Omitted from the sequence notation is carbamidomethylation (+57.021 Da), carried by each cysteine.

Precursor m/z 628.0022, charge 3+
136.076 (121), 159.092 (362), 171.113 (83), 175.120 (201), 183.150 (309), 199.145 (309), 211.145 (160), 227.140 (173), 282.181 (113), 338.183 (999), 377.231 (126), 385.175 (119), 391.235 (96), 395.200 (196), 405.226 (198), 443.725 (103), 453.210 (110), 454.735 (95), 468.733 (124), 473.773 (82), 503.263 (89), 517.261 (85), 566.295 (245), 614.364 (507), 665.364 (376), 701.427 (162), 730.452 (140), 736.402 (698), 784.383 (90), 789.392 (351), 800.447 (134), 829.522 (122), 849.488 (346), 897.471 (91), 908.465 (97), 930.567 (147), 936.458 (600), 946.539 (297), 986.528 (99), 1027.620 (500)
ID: PIGHPATDFPLAVIDYR, probability 99%
Mods: none; Elemental formula: C88H132N22O24; Precursor error: +3.3 ppm; Backbone bonds with an ion: 11 of 16; Observed mass: 1880.985 Da; Residues whose order the peaks leave open: P1-I2, G3-H4, P5-D8
Peak annotations: 136.076 Y immonium | 171.113 internal IG | 175.120 y1 | 183.150 a2 | 211.145 b2 | 282.181 internal PLA | 338.183 y2 | 377.231 a4 | 385.175 internal PATD | 395.200 b8++ | 405.226 b4 | 453.210 y3 | 468.733 b9++ | 473.773 y8++ | 517.261 b10++ | 566.295 y4 | 665.364 y5 | 736.402 y6 | 789.392 b8 | 849.488 y7 | 908.465 a9 | 936.458 b9 | 946.539 y8

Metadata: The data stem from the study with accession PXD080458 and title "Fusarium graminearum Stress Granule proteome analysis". Origin (species): Fusarium graminearum. Protein digestion was performed with trypsin. MS instrument: Q Exactive.